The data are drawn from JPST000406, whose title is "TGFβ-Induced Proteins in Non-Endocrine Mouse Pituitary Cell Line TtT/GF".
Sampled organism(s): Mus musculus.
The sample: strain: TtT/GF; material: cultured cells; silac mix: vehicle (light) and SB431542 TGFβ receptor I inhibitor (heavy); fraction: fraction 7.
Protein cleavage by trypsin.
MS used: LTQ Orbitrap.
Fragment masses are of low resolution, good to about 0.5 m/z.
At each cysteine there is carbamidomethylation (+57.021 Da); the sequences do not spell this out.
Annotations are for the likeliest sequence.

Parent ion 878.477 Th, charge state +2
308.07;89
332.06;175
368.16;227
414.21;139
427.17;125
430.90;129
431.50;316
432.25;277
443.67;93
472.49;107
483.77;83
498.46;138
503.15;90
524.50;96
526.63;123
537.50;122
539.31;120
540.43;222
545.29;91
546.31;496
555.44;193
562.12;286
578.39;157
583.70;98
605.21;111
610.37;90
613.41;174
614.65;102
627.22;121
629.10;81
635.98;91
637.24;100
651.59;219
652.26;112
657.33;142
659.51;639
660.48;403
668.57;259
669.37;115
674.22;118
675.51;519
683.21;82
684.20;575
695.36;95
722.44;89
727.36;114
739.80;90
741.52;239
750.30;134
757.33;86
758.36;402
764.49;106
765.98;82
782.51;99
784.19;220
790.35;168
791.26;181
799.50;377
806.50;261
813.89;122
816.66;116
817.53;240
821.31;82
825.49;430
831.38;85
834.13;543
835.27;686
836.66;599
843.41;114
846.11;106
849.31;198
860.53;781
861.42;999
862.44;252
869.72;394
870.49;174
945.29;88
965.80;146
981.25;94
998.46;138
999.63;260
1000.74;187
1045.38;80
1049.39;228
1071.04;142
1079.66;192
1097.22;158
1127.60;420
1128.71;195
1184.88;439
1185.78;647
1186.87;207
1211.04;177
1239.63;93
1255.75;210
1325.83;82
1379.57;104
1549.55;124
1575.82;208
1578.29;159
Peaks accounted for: 431.50 [y3 +HLR[Label:13C(6)]], 546.31 [y4 +D], 659.51 [y5 +I], 758.36 [y6 +V], 999.63 [y8 +QI], 1127.60 [y10 +GA], 1184.88 [y11 +G], 1255.75 [y12 +A], 799.50 [y15²⁺ +VDQ], 835.27 [y16²⁺ +A], 757.33 [b9], 998.46 [b11 +QI], 1325.83 [b14 +VID], 1575.82 [b16 +HL], 1079.66 [b12-H2O], 869.72 [precursor-H2O²⁺], 1000.74 [y8 isotope], 1128.71 [y10 isotope]
Top hit: SAVDQAGGAQIVIDHLR[Label:13C(6)], 99%
Mods: a heavy SILAC label on R17
Molecular formula: C68[13C]6H124N24O25
Calculated mass: 1754.9371 Da
Matched intensity: 27%
Bonds covered: 11 of 16
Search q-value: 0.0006
Protein: Rap1 GTPase-GDP dissociation stimulator 1 (Rap1gds1, E9Q912)
Species: Mus musculus
Neutral mass: 1754.939 Da
Stretches of unproven order: V3-Q5, G8-A9, Q10-I11, H15-L16